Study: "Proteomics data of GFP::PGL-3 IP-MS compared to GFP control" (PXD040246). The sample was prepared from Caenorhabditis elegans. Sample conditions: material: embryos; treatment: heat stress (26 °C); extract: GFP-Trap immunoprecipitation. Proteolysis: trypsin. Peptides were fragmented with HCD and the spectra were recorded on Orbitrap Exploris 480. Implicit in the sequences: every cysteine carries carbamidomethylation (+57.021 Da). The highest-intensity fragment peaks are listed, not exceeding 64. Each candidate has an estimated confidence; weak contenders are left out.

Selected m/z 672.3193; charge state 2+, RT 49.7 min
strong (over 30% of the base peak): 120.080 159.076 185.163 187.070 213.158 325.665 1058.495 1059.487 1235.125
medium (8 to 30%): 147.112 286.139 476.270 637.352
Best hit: GEVNCFTEIFK
Confidence: 90%
Mass error: +1.0 ppm | Backbone bonds with an ion: 4 of 10 | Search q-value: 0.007 | Neutral mass: 1342.624 Da | Order not shown by the fragments: G1-E2, N4-F6, T7-F10
Fragment ions: 187.070 b2 | 120.080 immonium F | 159.076 a2 | 1058.495 y8 | 637.352 y5 | 147.112 y1 | 286.139 b3